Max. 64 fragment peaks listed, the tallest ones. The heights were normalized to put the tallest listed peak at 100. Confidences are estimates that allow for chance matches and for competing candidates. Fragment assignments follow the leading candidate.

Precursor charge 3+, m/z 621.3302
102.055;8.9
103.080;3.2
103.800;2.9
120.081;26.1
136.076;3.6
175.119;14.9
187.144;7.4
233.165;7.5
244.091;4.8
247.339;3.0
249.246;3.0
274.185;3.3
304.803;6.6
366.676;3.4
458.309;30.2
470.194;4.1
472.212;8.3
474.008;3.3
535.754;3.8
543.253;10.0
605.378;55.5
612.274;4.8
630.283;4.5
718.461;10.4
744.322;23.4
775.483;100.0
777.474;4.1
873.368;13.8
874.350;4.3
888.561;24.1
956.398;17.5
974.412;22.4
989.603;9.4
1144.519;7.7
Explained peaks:
mz,ion
175.119,y1 +R
458.309,y4 +GLL
605.378,y5 +F
718.461,y6 +L
775.483,y7 +G
888.561,y8 +I
989.603,y9 +T
472.212,b4
543.253,b5 +A
630.283,b6 +S
744.322,b7 +N
873.368,b8 +E
974.412,b9 +T
1144.519,b11 +IG
612.274,b6-H2O
956.398,b9-H2O
244.091,internal-NE
102.055,imm. E
120.081,imm. F
Proposed peptides:
#1 DRAEASNETIGLFGLLR [very high, 99%]
Molecular formula: C80H132N24O27; Explained intensity: 86%; Bonds covered: 11 of 16; From protein: Uncharacterized protein YjlC (yjlC, O34633); Location: 96-112

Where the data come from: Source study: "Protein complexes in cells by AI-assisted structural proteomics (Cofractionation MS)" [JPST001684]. Material from Bacillus subtilis subsp. subtilis str. 168 was analysed. Experimental condition: strain: 168. Digestion protease: trypsin. The mass spectrometer used for acquisition was Q Exactive.